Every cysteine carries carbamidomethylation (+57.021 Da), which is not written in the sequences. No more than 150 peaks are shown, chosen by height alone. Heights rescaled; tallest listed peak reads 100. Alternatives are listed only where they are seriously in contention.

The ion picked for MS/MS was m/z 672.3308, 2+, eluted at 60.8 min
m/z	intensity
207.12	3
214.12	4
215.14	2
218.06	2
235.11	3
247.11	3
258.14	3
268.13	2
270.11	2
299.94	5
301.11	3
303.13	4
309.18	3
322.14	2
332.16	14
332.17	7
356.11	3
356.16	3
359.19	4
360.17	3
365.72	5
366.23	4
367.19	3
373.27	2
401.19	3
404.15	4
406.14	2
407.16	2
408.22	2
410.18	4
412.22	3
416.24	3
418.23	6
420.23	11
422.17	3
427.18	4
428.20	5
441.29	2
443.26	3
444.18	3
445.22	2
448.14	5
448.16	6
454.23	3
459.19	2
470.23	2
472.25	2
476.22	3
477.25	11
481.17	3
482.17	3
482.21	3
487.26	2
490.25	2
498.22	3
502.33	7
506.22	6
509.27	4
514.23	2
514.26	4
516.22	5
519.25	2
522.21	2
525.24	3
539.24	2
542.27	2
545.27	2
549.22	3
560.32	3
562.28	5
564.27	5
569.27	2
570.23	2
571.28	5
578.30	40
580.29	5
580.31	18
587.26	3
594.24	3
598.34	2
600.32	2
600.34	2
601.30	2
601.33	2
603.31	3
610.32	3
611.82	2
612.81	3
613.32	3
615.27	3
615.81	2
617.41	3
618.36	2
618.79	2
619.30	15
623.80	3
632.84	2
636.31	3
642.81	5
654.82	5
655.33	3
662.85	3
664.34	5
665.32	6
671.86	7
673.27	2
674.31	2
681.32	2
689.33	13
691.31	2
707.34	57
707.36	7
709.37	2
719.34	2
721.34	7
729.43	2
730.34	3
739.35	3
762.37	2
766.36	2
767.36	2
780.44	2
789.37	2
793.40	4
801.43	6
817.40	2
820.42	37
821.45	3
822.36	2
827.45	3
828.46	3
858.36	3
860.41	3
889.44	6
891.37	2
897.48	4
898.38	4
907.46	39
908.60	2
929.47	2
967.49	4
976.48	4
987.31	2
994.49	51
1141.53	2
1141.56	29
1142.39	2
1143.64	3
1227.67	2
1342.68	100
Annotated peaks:
- y6, 707.34
- y9, 994.49
- y5, 578.30
- y8, 907.46
- y7, 820.42
- y10, 1141.56
- b6-H2O, 619.30
- b3-H2O, 332.16
- y6-H2O, 689.33
- y3, 420.23
- y4, 477.25
- y8-H2O, 889.44
- b5-H2O, 506.22
- y9-H2O, 976.48
- int. FS, 235.11
- y8-H2O^2, 445.22
- b7, 766.36
- int. FSS, 322.14
Matches:
* TTFSSLETGCLK - 99%
Explained intensity: 39%
Taxon: Schizosaccharomyces pombe
Order not fixed by the main ion series: C10-K12

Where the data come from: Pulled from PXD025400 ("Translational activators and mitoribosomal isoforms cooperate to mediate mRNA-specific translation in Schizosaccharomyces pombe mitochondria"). This one is from Schizosaccharomyces pombe 927. Sample conditions: material: mitochondria; extract: anti-cMyc immunoprecipitate. The protease used was trypsin. Acquired on timsTOF Pro.